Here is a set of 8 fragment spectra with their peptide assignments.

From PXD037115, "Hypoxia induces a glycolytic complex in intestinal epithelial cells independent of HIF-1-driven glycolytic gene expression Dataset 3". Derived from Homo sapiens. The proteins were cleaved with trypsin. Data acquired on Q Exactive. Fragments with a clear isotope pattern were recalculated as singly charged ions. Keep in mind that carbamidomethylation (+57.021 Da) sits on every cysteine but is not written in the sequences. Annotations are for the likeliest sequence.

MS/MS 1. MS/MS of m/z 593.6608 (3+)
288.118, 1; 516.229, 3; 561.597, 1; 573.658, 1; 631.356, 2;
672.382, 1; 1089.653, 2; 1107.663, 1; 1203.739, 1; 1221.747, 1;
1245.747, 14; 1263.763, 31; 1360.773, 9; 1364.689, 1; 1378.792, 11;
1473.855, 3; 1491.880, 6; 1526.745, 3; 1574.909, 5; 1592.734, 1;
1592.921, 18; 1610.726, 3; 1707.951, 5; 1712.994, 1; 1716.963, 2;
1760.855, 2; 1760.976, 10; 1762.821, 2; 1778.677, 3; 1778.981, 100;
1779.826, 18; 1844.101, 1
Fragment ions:
- 1263.76: y11
- 1378.79: y12
- 1491.88: y13
- 1592.92: y14
- 1707.95: y15
- 288.12: b3
- 516.23: b5
- 1245.75: y11-H2O
- 1360.77: y12-H2O
- 1473.86: y13-H2O
- 1574.91: y14-H2O
- 1778.98: p
Top hit: ADTLDPALLRPGRLDR - 90%

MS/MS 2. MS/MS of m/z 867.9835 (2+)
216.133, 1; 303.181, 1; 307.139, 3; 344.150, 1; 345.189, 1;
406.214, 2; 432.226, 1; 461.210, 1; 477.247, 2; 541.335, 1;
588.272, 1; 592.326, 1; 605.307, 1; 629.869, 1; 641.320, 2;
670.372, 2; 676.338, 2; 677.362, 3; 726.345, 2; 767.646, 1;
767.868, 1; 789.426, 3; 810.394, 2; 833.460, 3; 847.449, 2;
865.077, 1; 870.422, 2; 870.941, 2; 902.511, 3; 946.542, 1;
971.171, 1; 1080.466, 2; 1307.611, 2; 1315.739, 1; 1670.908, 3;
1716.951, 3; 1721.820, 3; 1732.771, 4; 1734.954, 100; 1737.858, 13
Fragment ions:
- 307.14: y2
- 406.21: y3
- 477.25: y4
- 677.36: y6
- 833.46: y8
- 946.54: y9
- 1315.74: y13
- 216.13: b2
- 605.31: b6
- 676.34: b7
- 789.43: b8
- 902.51: b9
- 629.87: b13²⁺
- 345.19: b3-H2O
- 588.27: b6-NH3
- 1734.95: p
Top hit: SKFGANAILGVSLAVCK - 99%

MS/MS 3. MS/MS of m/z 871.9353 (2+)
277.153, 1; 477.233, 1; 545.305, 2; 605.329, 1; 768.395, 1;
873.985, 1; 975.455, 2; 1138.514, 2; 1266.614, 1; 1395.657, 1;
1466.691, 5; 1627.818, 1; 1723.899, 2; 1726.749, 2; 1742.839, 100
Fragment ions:
- 545.31: y5
- 975.46: y8
- 1138.51: y9
- 1266.61: y10
- 1395.66: y11
- 1466.69: y12
- 277.15: b2
- 477.23: b4
- 605.33: b5
- 768.40: b6
- 1742.84: p
Top hit: YLAEKYEWDVAEAR - 90%

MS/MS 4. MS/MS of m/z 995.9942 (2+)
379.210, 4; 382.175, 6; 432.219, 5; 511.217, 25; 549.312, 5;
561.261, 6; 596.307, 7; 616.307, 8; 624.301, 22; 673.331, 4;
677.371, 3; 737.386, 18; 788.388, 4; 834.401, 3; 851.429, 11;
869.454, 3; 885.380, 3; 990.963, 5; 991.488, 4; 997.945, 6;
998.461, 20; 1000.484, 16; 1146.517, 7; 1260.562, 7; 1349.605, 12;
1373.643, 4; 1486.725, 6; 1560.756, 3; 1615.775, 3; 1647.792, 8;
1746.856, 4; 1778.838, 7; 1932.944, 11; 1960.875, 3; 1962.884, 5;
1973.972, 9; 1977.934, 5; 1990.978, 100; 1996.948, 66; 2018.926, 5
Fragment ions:
- 379.21: y3
- 549.31: y5
- 677.37: y6
- 991.49: y9
- 1560.76: y15
- 1647.79: y16
- 1746.86: y17
- 616.31: b6
- 673.33: b7
- 869.45: b9
- 1000.48: b10
- 1990.98: p
Top hit: MLVSGQGPVMENAQGLGFR - 99%

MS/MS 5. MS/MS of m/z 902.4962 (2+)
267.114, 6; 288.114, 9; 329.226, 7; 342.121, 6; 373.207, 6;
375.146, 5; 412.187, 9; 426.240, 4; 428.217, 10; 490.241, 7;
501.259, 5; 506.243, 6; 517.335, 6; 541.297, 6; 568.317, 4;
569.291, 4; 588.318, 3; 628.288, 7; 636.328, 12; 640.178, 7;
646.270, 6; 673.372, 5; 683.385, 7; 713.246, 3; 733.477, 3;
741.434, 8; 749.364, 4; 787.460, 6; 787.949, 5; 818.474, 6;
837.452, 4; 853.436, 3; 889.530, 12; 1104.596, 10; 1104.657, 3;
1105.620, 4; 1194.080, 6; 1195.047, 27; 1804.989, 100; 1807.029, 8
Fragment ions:
- 517.34: y4
- 818.47: y7
- 889.53: y8
- 1104.60: y10
- 787.46: y15²⁺
- 288.11: b3
- 569.29: b6-H2O
Top hit: TEGLSVLSQAMAVIKEK - 90%

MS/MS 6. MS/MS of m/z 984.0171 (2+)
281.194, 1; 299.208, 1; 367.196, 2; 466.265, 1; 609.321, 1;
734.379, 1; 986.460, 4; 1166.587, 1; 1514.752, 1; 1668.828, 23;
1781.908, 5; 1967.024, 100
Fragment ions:
- 367.20: y3
- 609.32: y5
- 1514.75: y13
- 1668.83: y15
- 1781.91: y16
- 299.21: b3
- 281.19: b3-H2O
- 1967.02: p
- 466.27: PGPTL internal
Top hit: GKLPGPTLWASYSLEYGK - 90%

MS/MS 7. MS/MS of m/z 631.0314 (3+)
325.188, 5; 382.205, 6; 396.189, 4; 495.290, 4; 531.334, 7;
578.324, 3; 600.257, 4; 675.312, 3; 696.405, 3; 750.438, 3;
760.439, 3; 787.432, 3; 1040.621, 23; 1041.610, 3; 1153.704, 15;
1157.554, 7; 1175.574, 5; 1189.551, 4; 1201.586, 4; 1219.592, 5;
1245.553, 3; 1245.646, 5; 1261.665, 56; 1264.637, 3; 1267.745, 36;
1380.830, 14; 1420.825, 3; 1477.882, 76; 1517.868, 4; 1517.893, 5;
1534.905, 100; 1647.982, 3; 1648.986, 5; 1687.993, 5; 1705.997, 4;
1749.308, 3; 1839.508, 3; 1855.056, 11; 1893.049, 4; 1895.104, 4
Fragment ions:
- 531.33: y4
- 1040.62: y9
- 1153.70: y10
- 1267.75: y11
- 1380.83: y12
- 1477.88: y13
- 1534.91: y14
- 1647.98: y15
- 1517.87: y14-NH3
- 1687.99: y16-NH3
- 396.19: b5-H2O
- 325.19: PLN internal
- 382.21: GPLN internal
- 1648.99: y15 M+1
Top hit: EGGLGPLNIPLLADVTRR - 90%

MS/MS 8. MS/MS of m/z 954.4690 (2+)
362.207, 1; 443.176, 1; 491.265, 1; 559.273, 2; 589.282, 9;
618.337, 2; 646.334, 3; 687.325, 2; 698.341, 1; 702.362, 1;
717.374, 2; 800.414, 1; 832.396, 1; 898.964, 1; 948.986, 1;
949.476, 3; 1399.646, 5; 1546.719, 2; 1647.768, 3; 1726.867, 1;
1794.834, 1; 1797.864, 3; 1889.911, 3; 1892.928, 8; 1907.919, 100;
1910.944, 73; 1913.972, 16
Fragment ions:
- 589.28: y5
- 702.36: y6
- 1399.65: y12
- 1546.72: y13
- 1647.77: y14
- 1794.83: y15
- 362.21: b3
- 646.33: b5
- 717.37: b6
- 832.40: b7
- 491.27: b4-H2O
- 618.34: a5
- 1907.92: p
Top hit: LFTFHADICTLPDTEK - 90%